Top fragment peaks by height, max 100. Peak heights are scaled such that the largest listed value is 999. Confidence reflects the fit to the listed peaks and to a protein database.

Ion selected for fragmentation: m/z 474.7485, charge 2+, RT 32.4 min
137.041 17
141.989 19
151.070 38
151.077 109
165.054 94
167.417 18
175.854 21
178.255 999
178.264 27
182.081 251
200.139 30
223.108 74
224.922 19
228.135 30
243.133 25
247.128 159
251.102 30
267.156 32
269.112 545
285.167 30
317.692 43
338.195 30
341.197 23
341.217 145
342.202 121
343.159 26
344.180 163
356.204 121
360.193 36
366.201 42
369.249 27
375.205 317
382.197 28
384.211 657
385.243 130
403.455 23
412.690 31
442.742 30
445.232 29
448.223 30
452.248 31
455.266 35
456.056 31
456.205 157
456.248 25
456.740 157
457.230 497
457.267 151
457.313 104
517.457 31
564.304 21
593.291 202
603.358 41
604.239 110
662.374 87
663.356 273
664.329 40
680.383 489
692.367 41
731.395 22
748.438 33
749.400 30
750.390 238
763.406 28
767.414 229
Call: QRAPGGLSY [very high]
Modified residues: none | Elemental formula: C41H65N13O13 | Theoretical neutral mass: 947.4825 Da | Share of listed intensity explained: 49% | Bond coverage: 5 of 8 | Protein's organism: Homo sapiens | Order taken from the database: Q1-R2, P4-G6
What each peak is:
y1: 182.081
GGL internal: 228.135
b5-NH3++: 247.128
y2-H2O: 251.102
b2-H2O: 267.156
y2: 269.112
b2: 285.167
b3-H2O: 338.195
b3: 356.204
b8-H2O++: 375.205
y3: 382.197
b8++: 384.211
y6: 593.291
b7-H2O: 662.374
b7-NH3: 663.356
y7: 664.329
b7: 680.383
b8-H2O: 749.400
b8-NH3: 750.390
b8: 767.414

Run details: Organism of origin: Homo sapiens. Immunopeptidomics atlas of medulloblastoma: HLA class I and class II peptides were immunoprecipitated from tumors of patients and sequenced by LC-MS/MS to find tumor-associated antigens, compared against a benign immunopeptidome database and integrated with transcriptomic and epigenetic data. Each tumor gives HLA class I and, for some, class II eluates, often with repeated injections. Conditions of this sample: material: brain tumor tissue; clinical group: medulloblastoma; extract: HLA class I immunoprecipitation (W6/32). These peptides were analyzed without prior protease digestion. Instrument and fragmentation method: Orbitrap Fusion Lumos, CID.